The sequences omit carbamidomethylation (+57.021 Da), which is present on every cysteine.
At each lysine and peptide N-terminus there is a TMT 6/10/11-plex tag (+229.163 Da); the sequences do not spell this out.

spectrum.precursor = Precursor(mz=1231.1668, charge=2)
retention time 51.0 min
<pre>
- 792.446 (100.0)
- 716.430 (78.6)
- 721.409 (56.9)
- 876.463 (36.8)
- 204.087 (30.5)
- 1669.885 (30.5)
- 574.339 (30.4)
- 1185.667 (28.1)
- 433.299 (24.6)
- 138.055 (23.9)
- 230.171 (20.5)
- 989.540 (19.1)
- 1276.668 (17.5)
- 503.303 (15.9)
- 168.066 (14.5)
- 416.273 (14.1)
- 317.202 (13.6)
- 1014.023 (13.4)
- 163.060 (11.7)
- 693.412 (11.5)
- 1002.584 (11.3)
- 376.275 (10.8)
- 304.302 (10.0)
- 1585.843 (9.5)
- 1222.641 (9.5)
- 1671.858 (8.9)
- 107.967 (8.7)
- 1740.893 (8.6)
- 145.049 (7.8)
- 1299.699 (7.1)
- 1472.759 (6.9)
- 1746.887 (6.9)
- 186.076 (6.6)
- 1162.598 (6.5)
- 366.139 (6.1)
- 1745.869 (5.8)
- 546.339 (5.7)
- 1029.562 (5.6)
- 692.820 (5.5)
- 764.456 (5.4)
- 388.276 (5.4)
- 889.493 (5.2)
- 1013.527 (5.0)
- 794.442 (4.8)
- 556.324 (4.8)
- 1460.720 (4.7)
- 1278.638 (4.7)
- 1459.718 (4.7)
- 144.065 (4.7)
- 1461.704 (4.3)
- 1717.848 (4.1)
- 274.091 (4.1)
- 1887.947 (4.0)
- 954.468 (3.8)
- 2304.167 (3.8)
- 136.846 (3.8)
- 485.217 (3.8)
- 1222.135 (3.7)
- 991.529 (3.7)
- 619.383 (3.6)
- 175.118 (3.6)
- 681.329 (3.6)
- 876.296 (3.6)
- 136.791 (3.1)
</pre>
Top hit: SVSAFAPICNPVLCPWGK
P(correct): 0.99
Could also be: none close
Mods: only the fixed ones
Molecular formula: C107[13C]8H179N25[15N]2O28S2
Calculated monoisotopic mass: 2460.3063 Da
Intensity explained: 74%
Backbone bonds with an ion: 16 of 17
Source protein: S-formylglutathione hydrolase (Esd, B0BNE5)
Species: Rattus norvegicus
Observed mass: 2460.319 Da
Order not shown by the fragments: P11-V12
Interpreted peaks:
tag ion: 230.171
b1: 317.202
y1: 376.275
a2: 388.276
b2: 416.273
y2: 433.299
int(PICN): 485.217
b3: 503.303
b4-H2O: 556.324
b4: 574.339
y3: 619.383
a5: 693.412
y4: 716.430
b5: 721.409
a6: 764.456
b6: 792.446
y5: 876.463
b7: 889.493
y6: 989.540
b8: 1002.584
b9: 1162.598
y8: 1185.667
precursor-H2O^2+: 1222.135
precursor-NH3^2+: 1222.641
b10: 1276.668
y9: 1299.699
y10: 1459.718
y10 isotope: 1460.720
b12: 1472.759
b13: 1585.843
y12: 1669.885
y13: 1740.893
b14: 1745.869
b14 isotope: 1746.887
y14: 1887.947

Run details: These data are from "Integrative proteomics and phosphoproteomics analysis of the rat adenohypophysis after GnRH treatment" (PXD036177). The sample was sourced from Rattus norvegicus. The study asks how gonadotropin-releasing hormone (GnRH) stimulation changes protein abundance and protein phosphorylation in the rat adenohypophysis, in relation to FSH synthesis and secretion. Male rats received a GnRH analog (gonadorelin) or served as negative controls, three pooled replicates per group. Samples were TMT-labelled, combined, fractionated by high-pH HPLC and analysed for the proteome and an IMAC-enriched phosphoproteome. Conditions of this sample: material: adenohypophysis; multiplexed conditions: negative control and GnRH (gonadorelin) treated. Enzyme used for proteolysis: trypsin. Measured on Q Exactive HF (HCD).